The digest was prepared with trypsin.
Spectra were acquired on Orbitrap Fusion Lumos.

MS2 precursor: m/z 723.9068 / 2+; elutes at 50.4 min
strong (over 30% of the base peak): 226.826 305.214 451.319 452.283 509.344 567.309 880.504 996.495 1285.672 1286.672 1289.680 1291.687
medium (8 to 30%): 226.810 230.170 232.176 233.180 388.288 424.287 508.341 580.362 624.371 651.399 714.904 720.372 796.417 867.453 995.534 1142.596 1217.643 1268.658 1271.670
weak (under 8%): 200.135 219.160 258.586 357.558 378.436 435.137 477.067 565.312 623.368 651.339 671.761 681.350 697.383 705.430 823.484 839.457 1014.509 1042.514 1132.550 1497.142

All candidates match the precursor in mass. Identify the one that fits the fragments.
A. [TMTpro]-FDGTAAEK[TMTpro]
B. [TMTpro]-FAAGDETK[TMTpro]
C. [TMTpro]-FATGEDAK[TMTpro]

A, that is, [TMTpro]-FDGTAAEK[TMTpro].

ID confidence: 0.99
Peak labels:
567.309  b2
451.319  y1
880.504  y6
996.495  b7
452.283  b1
305.214  cleaved tag
796.417  b5
651.399  y3
867.453  b6
995.534  y7
580.362  y2
424.287  a1
714.904  prec-H2O++
823.484  y5
839.457  a6